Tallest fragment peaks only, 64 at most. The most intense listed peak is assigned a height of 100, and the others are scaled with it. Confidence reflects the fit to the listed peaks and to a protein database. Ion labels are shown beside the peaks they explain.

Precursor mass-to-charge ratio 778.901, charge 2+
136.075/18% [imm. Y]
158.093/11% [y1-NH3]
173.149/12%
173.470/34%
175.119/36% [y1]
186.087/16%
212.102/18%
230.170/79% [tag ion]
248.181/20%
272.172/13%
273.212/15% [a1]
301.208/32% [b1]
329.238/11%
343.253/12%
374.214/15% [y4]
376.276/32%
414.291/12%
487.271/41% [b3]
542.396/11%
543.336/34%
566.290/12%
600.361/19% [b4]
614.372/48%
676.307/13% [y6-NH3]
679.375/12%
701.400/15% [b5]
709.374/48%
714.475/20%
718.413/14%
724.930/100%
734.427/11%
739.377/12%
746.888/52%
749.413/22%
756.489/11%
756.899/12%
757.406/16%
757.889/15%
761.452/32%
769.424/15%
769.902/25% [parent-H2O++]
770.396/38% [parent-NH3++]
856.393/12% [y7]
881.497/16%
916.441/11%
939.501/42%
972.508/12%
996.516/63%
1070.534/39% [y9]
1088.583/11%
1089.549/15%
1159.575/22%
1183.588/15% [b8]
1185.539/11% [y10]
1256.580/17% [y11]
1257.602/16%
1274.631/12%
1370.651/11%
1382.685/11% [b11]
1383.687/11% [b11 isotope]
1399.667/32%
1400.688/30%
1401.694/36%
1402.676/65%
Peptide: (+229.16)-AADLTYW(+3.99)EGAAR (confidence 85%)
PTMs: a TMT 6/10/11-plex tag on the N-terminus and oxidation to kynurenine on W7
Residues whose order the peaks leave open: Y6-E8, G9-A11

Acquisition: Species of origin: Chlamydomonas reinhardtii. Experimental condition: material: extracellular vesicles from culture medium. Protein cleavage by trypsin. The mass spectrometer used was Orbitrap Fusion, with HCD as the fragmentation method.